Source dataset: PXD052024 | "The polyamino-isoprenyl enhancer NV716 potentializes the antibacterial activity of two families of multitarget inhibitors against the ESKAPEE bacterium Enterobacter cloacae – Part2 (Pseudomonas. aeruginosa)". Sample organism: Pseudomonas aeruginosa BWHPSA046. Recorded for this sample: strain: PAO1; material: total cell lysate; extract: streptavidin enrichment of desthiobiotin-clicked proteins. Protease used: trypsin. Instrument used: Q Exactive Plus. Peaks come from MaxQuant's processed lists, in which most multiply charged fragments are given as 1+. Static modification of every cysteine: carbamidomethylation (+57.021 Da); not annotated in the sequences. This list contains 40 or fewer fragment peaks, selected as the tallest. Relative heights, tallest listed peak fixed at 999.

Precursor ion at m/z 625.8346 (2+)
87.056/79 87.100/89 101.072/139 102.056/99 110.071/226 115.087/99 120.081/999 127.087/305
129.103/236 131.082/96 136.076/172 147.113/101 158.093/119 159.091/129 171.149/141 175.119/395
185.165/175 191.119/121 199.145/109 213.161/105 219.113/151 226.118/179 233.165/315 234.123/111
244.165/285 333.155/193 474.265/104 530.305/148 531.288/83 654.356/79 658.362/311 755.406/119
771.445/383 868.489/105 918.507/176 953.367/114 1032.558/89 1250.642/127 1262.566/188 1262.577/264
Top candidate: FANFLQAQGVR (confident, 99%)
Modifications: none
Matched intensity: 44%
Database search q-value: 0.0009
Order not fixed by the main ion series: F1-A2, A7-V10
Matched peaks: 87.056 imm(N); 101.072 imm(Q); 120.081 imm(F); 158.093 y1-NH3; 175.119 y1; 191.119 a2; 219.113 b2; 333.155 b3; 530.305 y5; 658.362 y6; 771.445 y7; 918.507 y8; 1032.558 y9